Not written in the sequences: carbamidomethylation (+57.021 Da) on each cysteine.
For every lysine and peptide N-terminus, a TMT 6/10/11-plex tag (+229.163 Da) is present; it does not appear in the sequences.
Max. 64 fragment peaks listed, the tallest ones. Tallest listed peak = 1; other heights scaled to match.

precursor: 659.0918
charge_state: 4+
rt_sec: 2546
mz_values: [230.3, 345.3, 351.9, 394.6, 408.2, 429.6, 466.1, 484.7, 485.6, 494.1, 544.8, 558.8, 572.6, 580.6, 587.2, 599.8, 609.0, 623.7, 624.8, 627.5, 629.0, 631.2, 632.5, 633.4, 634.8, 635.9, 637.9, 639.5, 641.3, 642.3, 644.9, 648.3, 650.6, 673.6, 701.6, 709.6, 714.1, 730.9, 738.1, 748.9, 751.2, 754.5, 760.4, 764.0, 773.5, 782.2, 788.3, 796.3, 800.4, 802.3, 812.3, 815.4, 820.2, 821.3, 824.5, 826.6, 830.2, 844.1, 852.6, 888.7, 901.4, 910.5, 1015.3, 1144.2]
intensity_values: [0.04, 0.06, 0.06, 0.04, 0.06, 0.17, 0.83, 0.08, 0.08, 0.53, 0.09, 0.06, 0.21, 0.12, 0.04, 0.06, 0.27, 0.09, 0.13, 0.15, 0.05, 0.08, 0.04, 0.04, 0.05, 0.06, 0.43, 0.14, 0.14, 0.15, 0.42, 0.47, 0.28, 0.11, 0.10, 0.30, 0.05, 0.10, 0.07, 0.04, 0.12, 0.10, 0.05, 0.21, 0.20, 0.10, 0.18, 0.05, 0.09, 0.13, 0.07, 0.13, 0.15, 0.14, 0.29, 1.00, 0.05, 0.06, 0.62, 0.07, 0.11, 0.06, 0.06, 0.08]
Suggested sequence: DKIDGTAEETEEREQATPR (0.99)
Modified residues: only the fixed ones
Chemical formula: C103[13C]8H183N29[15N]2O42
Calculated monoisotopic mass: 2632.3346 Da
Precursor error: +1.3 ppm
Matched intensity: 42%
Protein match: Nuclear receptor corepressor 1 (NCOR1, O75376)
Location: 552-570
Protein's organism: Homo sapiens
Stretches of unproven order: K2-I3, G5-T6, T10-Q15, P18-R19
What each peak is:
609.0  y10^2
673.6  y11^2 +E
738.1  y12^2 +E
773.5  y13^2 +A
852.6  y15^2 +GT
764.0  y18^3 +KID
345.3  b1 +D
408.2  b3^2 +KI
466.1  b4^2 +D
544.8  b6^2 +GT
580.6  b7^2 +A
709.6  b9^2 +EE
730.9  b15^3
754.5  b16^3 +A
788.3  b17^3 +T
599.8  y10-H2O^2
494.1  y8^2 or b5^2
644.9  b8^2 or y17^3

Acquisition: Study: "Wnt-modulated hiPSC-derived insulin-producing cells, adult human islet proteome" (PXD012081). The material is from Homo sapiens. enzyme=trypsin. Tandem mass spectra were obtained on Orbitrap Fusion by means of CID fragmentation. MS2 resolution: low (0.5 m/z tolerance).